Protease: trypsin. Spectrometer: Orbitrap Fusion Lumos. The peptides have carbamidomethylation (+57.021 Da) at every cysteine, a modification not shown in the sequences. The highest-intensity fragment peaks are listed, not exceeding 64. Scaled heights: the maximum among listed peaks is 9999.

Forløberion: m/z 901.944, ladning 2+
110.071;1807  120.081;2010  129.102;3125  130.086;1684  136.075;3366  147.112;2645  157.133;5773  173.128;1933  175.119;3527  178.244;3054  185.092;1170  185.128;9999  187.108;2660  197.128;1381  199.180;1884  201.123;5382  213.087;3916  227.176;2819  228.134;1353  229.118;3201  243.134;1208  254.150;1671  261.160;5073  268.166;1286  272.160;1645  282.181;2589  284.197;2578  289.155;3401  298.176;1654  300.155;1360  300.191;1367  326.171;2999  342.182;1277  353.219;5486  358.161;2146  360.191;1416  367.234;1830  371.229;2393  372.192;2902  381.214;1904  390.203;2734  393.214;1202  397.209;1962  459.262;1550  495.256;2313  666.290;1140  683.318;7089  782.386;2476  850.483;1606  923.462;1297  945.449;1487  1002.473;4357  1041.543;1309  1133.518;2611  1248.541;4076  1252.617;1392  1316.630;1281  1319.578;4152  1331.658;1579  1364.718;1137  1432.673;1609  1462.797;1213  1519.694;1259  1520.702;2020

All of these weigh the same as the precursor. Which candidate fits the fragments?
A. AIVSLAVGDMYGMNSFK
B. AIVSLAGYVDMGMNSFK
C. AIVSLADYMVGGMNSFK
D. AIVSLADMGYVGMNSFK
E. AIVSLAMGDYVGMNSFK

(D)
Compare the matched b and y ions: 11 for A, 11 for B, 12 for C, 15 for D and 13 for E.

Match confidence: 99%
What each peak is: 147.112 y1 | 381.214 y3 | 495.256 y4 | 683.318 y6 | 782.386 y7 | 945.449 y8 | 1002.473 y9 | 1133.518 y10 | 1248.541 y11 | 1319.578 y12 | 1432.673 y13 | 1519.694 y14 | 185.128 b2 | 284.197 b3 | 371.229 b4 | 129.102 y1-18 | 130.086 y1-17 | 666.290 y6-17 | 353.219 b4-18 | 157.133 a2 | 173.128 int(SL-28) | 187.108 int(VS) | 201.123 int(SL) | 254.150 int(SLA-18) | 272.160 int(SLA) | 282.181 int(IVS-18) | 300.155 int(LAD) | 300.191 int(IVS) | 120.081 immonium F | 136.075 immonium Y | 1520.702 y14 isotope